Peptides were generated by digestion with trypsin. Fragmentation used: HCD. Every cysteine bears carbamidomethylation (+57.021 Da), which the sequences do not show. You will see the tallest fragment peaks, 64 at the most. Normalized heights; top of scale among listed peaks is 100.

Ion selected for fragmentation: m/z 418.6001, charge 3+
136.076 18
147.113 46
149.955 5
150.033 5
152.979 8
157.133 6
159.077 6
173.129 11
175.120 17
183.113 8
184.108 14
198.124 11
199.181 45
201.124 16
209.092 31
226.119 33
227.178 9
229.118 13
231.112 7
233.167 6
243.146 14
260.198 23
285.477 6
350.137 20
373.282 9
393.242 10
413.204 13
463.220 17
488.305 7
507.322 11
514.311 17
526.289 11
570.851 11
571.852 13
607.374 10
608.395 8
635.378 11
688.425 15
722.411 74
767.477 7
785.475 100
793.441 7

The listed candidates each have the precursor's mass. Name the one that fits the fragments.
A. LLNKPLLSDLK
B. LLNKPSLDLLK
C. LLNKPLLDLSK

Candidate B: LLNKPSLDLLK. Matched b and y ions: 8 for A, 10 for B and 7 for C.

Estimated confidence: firm, 99%
Peaks accounted for:
ion	m/z
y1	147.11
internal SL-CO	173.13
internal SL-H2O	183.11
a2	199.18
internal SL	201.12
b2	227.18
internal LD	229.12
internal NK	243.15
y2	260.20
y3	373.28
y7++	393.24
internal PSLD	413.20
y4	488.31
y9++	514.31
internal PSLDL	526.29
y10++	570.85
b6-H2O	635.38
y6	688.43
y7-H2O	767.48
y7	785.48